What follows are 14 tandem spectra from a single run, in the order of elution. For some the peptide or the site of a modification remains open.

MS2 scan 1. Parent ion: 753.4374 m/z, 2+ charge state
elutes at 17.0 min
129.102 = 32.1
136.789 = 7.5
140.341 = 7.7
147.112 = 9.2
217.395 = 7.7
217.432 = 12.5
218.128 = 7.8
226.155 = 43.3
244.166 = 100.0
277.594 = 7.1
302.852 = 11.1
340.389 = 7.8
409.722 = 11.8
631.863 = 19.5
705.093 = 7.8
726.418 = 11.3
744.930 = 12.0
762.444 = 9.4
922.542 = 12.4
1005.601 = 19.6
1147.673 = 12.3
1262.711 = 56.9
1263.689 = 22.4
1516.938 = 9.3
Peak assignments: 244.166 = y2; 1262.711 = b12; 226.155 = y2-H2O; 129.102 = y1-H2O; 1005.601 = y9; 631.863 = b12²⁺; 922.542 = b9; 1147.673 = b11; 744.930 = parent-NH3²⁺; 726.418 = b7; 762.444 = y7-H2O; 147.112 = y1
Possible identities:
- STSPKPKPVPKDPK | probable
Error: -0.7 ppm
Order taken from the database: S1-K5, P6-K7, P8-V9, P10-K11

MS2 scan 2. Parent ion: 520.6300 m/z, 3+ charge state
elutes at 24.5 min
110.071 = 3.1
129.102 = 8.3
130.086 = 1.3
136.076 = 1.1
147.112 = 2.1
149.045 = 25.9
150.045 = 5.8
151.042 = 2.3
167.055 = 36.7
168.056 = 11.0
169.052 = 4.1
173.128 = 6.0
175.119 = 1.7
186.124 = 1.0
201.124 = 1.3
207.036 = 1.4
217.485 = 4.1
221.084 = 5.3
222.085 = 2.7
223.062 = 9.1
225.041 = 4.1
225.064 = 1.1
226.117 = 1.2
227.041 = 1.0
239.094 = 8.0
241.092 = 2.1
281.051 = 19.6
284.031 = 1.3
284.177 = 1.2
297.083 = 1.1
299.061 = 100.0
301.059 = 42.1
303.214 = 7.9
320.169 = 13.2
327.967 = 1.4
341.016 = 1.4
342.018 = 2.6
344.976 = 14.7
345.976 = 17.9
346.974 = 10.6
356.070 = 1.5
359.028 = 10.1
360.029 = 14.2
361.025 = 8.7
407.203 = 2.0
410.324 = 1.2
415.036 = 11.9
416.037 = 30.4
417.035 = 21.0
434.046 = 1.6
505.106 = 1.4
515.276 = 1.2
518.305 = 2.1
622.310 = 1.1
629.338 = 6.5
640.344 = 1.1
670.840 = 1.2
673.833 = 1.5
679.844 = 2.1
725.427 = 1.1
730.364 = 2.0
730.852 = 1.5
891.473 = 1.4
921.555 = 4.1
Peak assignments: 320.169 = b5²⁺; 303.214 = y2; 629.338 = b11²⁺; 921.555 = y8; 175.119 = y1; 622.310 = b5-NH3; 725.427 = y6
Possible identities:
- RRPNDPVPIPDKR | probable
Error: -0.7 ppm
Order taken from the database: R1-D5, P6-V7, P8-D11

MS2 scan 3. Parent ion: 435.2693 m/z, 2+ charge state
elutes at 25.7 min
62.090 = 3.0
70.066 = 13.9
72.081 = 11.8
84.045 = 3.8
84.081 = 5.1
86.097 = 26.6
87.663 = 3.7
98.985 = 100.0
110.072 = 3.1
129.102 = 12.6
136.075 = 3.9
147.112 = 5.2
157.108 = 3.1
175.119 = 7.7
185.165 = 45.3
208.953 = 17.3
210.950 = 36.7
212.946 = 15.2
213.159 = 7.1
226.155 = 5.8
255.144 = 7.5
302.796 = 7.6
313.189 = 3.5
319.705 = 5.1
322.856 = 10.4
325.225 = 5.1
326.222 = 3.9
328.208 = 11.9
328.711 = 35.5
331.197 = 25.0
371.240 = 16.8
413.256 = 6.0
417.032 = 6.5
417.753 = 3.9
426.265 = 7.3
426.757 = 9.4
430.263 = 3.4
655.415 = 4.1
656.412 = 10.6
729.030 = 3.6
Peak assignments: 371.240 = b3; 70.066 = immonium P; 72.081 = immonium V; 426.757 = parent-NH3²⁺; 175.119 = y1; 426.265 = parent-H2O²⁺; 84.081 = immonium K-NH3; 84.045 = immonium Q-NH3; 157.108 = y1-H2O
Possible identities:
- KNKQPVR | likely

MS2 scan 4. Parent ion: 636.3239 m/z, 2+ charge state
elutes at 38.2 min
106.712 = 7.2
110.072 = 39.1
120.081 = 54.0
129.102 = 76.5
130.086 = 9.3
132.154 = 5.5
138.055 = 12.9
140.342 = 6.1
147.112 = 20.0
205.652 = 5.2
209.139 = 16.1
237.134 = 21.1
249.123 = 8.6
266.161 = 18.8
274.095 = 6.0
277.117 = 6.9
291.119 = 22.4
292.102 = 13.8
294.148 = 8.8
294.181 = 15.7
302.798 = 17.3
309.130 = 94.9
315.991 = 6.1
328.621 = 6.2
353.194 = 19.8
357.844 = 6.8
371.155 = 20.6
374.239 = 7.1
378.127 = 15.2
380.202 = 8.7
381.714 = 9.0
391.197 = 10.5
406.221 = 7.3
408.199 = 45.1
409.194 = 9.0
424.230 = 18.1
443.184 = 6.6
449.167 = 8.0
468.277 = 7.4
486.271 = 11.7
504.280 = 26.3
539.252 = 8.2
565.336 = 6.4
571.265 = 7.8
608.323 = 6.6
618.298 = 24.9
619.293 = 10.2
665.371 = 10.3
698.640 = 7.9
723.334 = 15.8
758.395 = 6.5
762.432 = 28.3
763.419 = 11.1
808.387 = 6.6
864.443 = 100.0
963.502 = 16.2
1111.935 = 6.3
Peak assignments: 864.443 = y8; 309.130 = b3; 129.102 = y1-H2O; 120.081 = immonium F; 408.199 = b4; 110.072 = immonium H; 291.119 = b3-H2O; 237.134 = HV internal; 371.155 = PSDA internal; 147.112 = y1; 963.502 = y9; 209.139 = HV-CO internal; 294.181 = y2; 292.102 = b3-NH3; 130.086 = y1-NH3; 380.202 = a4; 565.336 = y5
Possible identities:
- NGHVPSDASLFK | probable
Error: +2.1 ppm
Order taken from the database: N1-H3, P5-D7, A8-L10

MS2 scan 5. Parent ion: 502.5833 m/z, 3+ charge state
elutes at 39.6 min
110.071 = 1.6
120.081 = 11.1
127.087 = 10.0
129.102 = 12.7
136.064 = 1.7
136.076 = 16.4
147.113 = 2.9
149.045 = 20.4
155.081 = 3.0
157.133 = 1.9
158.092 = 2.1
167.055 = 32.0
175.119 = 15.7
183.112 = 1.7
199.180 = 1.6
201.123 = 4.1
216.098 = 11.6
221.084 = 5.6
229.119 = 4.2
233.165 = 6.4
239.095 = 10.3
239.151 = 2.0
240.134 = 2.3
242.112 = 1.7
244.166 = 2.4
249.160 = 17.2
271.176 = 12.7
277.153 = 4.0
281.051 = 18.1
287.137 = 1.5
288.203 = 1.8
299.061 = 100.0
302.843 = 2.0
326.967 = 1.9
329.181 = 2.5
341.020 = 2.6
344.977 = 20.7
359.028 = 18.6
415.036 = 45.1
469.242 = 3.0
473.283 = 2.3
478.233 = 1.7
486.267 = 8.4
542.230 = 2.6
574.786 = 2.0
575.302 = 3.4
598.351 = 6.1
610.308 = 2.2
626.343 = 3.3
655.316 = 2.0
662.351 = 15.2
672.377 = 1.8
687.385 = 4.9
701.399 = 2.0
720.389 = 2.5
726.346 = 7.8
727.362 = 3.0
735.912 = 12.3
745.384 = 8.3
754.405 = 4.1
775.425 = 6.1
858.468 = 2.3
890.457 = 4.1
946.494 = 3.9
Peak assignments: 129.102 = y1-H2O; 216.098 = b2; 120.081 = immonium F; 946.494 = y8; 147.113 = y1; 244.166 = y2; 610.308 = y11²⁺; 574.786 = y10²⁺; 287.137 = b3
Possible identities:
- TNAAAMNMGRPFPK | probable
Error: +0.1 ppm
Order taken from the database: T1-N2, A5-M6, N7-F12

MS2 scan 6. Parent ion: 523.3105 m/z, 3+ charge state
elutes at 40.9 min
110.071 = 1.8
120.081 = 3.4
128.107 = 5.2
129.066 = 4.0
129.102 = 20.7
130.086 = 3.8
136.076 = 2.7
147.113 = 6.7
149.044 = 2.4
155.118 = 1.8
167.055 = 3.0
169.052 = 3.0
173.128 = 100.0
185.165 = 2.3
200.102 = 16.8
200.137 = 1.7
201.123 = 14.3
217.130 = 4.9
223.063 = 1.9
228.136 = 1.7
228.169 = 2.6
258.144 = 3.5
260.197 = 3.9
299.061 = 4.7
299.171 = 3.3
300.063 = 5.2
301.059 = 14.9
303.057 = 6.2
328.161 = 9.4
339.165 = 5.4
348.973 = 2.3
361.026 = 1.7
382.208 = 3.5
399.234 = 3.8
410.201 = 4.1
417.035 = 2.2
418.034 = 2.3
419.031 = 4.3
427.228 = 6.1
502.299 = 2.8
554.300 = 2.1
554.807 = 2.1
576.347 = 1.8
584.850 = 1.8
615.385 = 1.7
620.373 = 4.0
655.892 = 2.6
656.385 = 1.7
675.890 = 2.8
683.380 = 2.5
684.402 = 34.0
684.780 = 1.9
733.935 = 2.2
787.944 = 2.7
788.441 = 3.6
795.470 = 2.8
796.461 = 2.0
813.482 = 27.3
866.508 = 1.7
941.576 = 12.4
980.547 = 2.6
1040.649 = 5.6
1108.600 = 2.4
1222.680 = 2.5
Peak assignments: 173.128 = a2; 684.402 = y13²⁺; 813.482 = y7; 129.102 = y1-H2O; 200.102 = AQ internal; 201.123 = b2; 941.576 = y8; 328.161 = GAAQ internal; 147.113 = y1; 1040.649 = y9; 129.066 = GA internal; 620.373 = y11²⁺; 260.197 = y2; 130.086 = y1-NH3; 382.208 = b5-H2O; 258.144 = b3; 299.171 = AQV internal; 675.890 = y13-NH3²⁺; 795.470 = y7-H2O; 502.299 = y4; 655.892 = y12²⁺; 228.169 = VK internal; 733.935 = y14²⁺; 796.461 = y7-NH3; 584.850 = y10²⁺; 576.347 = y10-NH3²⁺; 615.385 = y5
Possible identities:
- TVGAAQVKPTLNQLK | confident
Error: +0.2 ppm
Order taken from the database: P9-T10, N12-Q13

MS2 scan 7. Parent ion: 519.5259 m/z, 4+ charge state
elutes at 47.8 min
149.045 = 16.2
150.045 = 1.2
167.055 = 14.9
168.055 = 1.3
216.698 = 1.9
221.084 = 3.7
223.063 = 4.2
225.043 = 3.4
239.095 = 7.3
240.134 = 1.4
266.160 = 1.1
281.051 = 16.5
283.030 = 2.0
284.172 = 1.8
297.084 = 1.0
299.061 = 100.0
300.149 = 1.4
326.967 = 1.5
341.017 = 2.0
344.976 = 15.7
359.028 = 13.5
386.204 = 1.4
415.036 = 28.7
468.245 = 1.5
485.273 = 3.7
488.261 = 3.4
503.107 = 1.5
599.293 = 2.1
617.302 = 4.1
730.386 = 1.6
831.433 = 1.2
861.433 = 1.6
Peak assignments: 617.302 = y5; 485.273 = b4; 488.261 = y4; 599.293 = y5-H2O; 284.172 = y2; 730.386 = y6; 468.245 = b4-NH3; 300.149 = y5-H2O²⁺; 240.134 = b2-NH3; 386.204 = b3; 831.433 = y7; 266.160 = y2-H2O
Possible identities:
- KQEVPEEKYLTLEGFHK | probable
Error: +0.5 ppm
Order taken from the database: K1-E3, P5-L10, G14-F15, H16-K17

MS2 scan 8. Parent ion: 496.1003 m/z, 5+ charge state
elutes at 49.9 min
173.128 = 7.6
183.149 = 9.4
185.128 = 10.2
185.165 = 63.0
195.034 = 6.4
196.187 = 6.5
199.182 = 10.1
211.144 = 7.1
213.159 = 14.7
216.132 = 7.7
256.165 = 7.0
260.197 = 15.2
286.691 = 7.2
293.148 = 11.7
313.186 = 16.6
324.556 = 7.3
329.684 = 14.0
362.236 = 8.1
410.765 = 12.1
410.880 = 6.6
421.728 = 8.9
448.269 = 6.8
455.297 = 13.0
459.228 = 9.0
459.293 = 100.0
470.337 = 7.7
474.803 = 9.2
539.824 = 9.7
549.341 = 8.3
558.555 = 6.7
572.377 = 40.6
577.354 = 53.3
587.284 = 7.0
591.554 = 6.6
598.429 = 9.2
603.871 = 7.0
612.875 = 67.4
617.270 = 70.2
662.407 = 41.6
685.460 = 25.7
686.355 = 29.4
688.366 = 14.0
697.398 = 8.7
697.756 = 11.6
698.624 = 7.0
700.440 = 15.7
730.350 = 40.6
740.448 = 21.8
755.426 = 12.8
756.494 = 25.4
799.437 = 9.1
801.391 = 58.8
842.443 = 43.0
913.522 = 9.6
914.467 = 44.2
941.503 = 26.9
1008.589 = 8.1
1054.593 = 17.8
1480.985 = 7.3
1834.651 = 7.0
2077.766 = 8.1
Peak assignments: 612.875 = y12²⁺; 185.165 = a2; 577.354 = y11²⁺; 662.407 = y13²⁺; 740.448 = y15²⁺; 1054.593 = b11; 260.197 = y2; 213.159 = b2; 598.429 = y5; 799.437 = b8; 470.337 = y4; 603.871 = y12-H2O²⁺; 256.165 = VVG internal
Possible identities:
- VISSANRAVVGVVAGGGRIDKPILK | probable
Error: +0.1 ppm
Order taken from the database: V1-I2, S3-A8, G15-D20, P22-I23, L24-K25
Probable co-eluting peptide: RVCEEIAIIPSKK (3+), giving 362.236 = y3; 459.293 = y4; 572.377 = y5; 617.270 = b5; 685.460 = y6; 730.350 = b6; 756.494 = y7; 801.391 = b7

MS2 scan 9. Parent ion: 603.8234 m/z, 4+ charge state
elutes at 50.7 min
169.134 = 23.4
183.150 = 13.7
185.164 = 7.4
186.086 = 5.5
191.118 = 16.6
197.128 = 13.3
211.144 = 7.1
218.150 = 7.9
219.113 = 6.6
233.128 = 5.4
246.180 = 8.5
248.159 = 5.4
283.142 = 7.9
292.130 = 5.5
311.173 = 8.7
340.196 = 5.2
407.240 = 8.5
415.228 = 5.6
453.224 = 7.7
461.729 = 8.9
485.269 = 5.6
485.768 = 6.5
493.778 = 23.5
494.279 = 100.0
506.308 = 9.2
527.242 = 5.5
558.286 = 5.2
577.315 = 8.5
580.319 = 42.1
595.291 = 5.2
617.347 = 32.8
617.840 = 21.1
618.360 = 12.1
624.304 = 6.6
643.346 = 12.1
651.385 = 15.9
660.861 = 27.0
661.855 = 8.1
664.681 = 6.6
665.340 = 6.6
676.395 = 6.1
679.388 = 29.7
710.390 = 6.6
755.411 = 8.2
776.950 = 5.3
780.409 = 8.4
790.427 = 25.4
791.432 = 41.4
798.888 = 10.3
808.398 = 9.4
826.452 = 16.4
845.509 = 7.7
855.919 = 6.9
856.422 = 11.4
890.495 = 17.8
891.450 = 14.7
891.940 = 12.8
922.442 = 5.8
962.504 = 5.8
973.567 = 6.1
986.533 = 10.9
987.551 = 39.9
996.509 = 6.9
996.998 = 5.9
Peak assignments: 617.347 = y10²⁺; 660.861 = y11²⁺; 808.398 = b8; 506.308 = b5; 461.729 = b9²⁺; 407.240 = b4; 845.509 = y7; 453.224 = b9-NH3²⁺; 710.390 = y12²⁺; 973.567 = y8; 922.442 = b9; 248.159 = y2
Possible identities:
- LGHVVMGNNAVSPYQQVIEKTK | probable
Error: +0.6 ppm
Order taken from the database: L1-V4, M6-N8, P13-Y14, Q16-K20, T21-K22

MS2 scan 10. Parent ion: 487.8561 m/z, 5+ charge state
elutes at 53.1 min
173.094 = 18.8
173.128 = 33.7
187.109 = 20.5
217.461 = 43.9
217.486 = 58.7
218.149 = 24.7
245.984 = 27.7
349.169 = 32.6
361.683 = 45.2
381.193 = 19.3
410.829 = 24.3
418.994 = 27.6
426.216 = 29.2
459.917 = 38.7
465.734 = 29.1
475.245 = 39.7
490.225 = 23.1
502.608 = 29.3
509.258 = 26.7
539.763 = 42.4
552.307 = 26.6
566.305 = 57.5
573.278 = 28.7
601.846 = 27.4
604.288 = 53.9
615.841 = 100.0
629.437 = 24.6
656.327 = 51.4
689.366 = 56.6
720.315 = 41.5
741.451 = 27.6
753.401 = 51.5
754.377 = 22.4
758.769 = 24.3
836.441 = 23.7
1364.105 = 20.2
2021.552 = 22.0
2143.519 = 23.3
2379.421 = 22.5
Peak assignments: 615.841 = b11²⁺; 566.305 = b10²⁺; 689.366 = b12²⁺; 753.401 = b14²⁺; 656.327 = y5-CH4SO; 720.315 = y5; 459.917 = b12³⁺; 502.608 = b14³⁺; 426.216 = y3; 465.734 = y7²⁺; 509.258 = y4-CH4SO; 754.377 = b20³⁺
Possible identities:
- HRLEDGRGPLVFAGPIFM[+15.9949]NHR | probable
Error: +0.0 ppm
Order taken from the database: H1-L10, A13-G14, P15-I16, F17-M18, N19-H20

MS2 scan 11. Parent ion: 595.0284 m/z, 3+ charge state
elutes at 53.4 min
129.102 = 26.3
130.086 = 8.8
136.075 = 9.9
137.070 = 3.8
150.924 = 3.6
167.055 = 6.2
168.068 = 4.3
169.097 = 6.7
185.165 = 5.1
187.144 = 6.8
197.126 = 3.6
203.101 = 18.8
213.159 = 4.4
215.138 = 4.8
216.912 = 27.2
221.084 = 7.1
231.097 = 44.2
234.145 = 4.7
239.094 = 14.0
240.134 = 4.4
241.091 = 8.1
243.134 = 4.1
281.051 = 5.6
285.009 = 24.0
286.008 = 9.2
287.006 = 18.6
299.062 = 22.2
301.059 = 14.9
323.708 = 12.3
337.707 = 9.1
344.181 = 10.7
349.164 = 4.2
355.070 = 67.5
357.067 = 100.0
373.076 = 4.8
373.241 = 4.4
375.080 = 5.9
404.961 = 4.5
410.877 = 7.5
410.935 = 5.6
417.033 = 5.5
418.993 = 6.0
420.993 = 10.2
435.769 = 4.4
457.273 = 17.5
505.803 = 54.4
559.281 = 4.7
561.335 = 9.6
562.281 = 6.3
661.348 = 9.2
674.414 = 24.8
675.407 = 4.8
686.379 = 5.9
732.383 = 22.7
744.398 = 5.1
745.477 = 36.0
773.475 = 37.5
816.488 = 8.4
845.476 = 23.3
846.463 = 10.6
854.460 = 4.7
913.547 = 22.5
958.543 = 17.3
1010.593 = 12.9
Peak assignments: 505.803 = y10²⁺; 773.475 = b7; 745.477 = a7; 674.414 = b6; 913.547 = y9; 457.273 = y9²⁺; 1010.593 = y10; 561.335 = y5; 337.707 = b6²⁺; 816.488 = y8; 240.134 = PAA internal; 435.769 = b8²⁺
Possible identities:
- GLLRPHVPPAAITTLAR | probable
Error: +0.3 ppm
Order taken from the database: G1-H6, A10-I12, T13-R17

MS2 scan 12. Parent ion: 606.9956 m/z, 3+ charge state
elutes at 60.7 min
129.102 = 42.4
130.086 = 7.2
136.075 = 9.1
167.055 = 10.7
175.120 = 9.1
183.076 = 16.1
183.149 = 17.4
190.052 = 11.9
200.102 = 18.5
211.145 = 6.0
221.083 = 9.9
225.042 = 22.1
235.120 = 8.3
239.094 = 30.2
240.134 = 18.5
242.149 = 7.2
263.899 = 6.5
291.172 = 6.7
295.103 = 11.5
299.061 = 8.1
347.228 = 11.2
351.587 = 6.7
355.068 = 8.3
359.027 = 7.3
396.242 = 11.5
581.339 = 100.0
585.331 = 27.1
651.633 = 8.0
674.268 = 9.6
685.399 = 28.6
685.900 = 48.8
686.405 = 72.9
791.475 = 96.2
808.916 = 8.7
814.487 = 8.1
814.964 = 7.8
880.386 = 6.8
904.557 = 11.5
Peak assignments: 581.339 = y5; 791.475 = y7; 129.102 = y1-H2O; 200.102 = b2; 183.076 = b2-NH3; 396.242 = y7²⁺; 904.557 = y8; 347.228 = y3; 674.268 = b7; 130.086 = y1-NH3; 291.172 = y5²⁺
Possible identities:
- AQNGDSTLQIPIPHSLK | probable
Error: +0.8 ppm
Order taken from the database: A1-Q2, N3-T7, L8-Q9, P11-I12, P13-H14, S15-K17

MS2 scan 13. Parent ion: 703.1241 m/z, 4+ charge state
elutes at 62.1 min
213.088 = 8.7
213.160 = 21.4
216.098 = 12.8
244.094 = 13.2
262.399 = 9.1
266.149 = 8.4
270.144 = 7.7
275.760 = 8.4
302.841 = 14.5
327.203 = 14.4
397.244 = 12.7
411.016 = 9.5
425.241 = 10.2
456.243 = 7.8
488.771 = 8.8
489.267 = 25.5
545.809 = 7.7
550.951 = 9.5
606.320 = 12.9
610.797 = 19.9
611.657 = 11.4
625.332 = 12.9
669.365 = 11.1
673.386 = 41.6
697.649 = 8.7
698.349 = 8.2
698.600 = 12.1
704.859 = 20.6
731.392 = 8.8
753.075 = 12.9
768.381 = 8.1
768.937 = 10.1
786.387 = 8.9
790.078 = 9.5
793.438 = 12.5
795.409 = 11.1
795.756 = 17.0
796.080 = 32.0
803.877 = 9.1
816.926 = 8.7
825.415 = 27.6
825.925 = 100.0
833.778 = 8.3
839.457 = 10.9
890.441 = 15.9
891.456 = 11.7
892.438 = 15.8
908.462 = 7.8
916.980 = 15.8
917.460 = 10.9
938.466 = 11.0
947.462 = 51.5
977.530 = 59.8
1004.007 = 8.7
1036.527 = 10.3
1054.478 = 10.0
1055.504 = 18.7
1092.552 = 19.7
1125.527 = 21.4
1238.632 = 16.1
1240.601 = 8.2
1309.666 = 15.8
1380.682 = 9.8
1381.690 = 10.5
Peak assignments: 977.530 = y9; 489.267 = y9²⁺; 1092.552 = y10; 795.756 = y21³⁺; 916.980 = b16²⁺; 397.244 = a4; 793.438 = y7; 611.657 = b16³⁺; 795.409 = b14²⁺; 425.241 = b4; 731.392 = b13²⁺; 908.462 = b16-NH3²⁺
Possible identities:
- [-17.0265]-QSLIESSHRVEVLQKDPSSPLYSVK | probable
Error: +0.5 ppm
Order taken from the database: Q1-I4, E5-L13, P17-S18, S19-K25

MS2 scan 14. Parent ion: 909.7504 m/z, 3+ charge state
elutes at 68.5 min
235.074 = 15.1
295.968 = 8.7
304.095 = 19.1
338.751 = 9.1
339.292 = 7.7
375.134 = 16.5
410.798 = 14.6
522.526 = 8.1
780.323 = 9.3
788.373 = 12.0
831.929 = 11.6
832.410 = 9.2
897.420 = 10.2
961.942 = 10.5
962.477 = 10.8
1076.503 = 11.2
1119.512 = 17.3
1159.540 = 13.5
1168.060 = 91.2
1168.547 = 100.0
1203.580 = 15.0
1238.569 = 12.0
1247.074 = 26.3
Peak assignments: 1168.060 = y20²⁺; 1247.074 = y22²⁺; 304.095 = b3-H2O; 1119.512 = y19²⁺; 375.134 = b4-H2O; 235.074 = b2; 1203.580 = y21²⁺; 1159.540 = y20-NH3²⁺; 1238.569 = y22-NH3²⁺; 831.929 = y14²⁺; 961.942 = y16²⁺; 897.420 = y15²⁺
Possible identities:
- SM[+15.9949]SAPSDLEMIGNEDLEFTRANQR | probable
Error: +0.7 ppm
Order taken from the database: S1-M2, S6-L8, I11-R24

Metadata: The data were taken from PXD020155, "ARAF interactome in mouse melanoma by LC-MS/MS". Organism(s): Mus musculus. The study asks which proteins bind ARAF in NRAS-mutated mouse melanoma cells. Endogenous ARAF was immunoprecipitated from ARAF-only cells (BRAF and CRAF double knockout, 5 replicates) and from control cells with shRNA knockdown of ARAF (4 replicates). The immune complexes were compared by label-free quantitative LC-MS/MS. NP40 lysis; anti-ARAF immunoprecipitation with protein-A magnetic beads; on-bead trypsin/LysC digestion; C18 StageTip desalting; nanoLC on a 50 cm C18 column; Q Exactive HF-X, data-dependent top-20 HCD, label-free. Sample conditions: strain: NRAS-mutated mouse melanoma cells; material: cultured melanoma cells; medium: HAM F-12 with 10% fetal bovine serum; extract: anti-ARAF immunoprecipitation, on-bead tryptic digest. The protease here was trypsin. Precursors were fragmented using HCD; instrument: Q Exactive HF-X.